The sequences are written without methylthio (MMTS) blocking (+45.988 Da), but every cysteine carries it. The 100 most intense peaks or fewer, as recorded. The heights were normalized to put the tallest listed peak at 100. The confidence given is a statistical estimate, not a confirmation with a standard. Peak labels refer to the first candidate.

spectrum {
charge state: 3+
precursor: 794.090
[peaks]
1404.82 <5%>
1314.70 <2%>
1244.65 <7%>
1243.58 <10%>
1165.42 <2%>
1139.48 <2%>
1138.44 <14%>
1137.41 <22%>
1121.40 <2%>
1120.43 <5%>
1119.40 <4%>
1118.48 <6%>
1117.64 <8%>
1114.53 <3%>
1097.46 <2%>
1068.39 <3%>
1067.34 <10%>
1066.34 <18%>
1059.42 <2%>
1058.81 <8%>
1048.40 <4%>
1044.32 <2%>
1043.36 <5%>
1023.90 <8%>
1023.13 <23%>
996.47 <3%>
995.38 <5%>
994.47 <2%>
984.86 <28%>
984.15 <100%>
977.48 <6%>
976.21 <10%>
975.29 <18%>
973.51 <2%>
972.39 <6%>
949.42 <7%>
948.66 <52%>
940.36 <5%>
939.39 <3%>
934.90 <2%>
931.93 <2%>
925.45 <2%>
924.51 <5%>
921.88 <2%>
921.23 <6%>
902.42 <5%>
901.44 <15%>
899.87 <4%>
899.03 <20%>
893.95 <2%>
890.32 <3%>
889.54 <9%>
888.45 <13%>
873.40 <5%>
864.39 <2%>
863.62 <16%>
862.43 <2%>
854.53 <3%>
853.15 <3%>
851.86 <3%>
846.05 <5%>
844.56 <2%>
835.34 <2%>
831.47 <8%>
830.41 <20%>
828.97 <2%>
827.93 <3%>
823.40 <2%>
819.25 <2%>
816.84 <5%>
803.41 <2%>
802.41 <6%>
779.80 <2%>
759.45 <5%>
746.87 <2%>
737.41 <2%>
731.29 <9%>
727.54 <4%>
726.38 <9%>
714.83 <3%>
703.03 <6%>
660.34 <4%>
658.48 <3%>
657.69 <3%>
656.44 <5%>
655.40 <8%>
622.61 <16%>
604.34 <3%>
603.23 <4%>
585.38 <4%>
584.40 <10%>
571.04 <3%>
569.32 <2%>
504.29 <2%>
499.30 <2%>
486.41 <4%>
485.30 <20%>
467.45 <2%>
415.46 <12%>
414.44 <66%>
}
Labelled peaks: y4 414.44, y5 485.30, y6 584.40, y7 655.40, y8 726.38, y13 1243.58, y13 2+ 622.61, y14 1314.70, y18 2+ 846.05, y22 2+ 1023.13, y23 2+ 1058.81, b6 603.23, b9 924.51, b10 995.38, b11 1066.34, b12 1137.41, b15 1404.82, b18 2+ 863.62, b19 2+ 899.03, b20 2+ 948.66, b21 2+ 984.15, b24 2+ 1117.64, b8-H2O 835.34, b10-H2O 977.48, b11-H2O 1048.40, y4 M+1 415.46, y5 M+1 486.41, y6 M+1 585.38, y7 M+1 656.44, y8 M+1 727.54, b9 M+1 925.45, b10 M+1 996.47, b11 M+1 1067.34, b12 M+1 1138.44, y13 M+1 1244.65
Sequences that fit:
  TYAPAVSYAAAAPAVSYAAVAPAVK, probability 99%
Modifications: none; Calculated monoisotopic mass: 2379.2474 Da; Bonds covered: 15 of 24; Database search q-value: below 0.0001; Protein match: Cuticle protein (BEMITA_LOCUS4223, A0A9P0G4C0); Location: 82-106; Species: Bemisia tabaci; Order taken from the database: T1-Y2, P4-V6, Y8-A9, P13-V15, S16-Y17, P22-V24

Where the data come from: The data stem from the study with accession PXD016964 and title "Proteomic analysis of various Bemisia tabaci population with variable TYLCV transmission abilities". Biological source: Bemisia tabaci. Conditions of this sample: material: whole adult insects; medium: cotton seedlings. Digestion protease: trypsin. The spectra were recorded on LTQ Orbitrap Velos. Expect fragment mass errors of up to 0.5 m/z.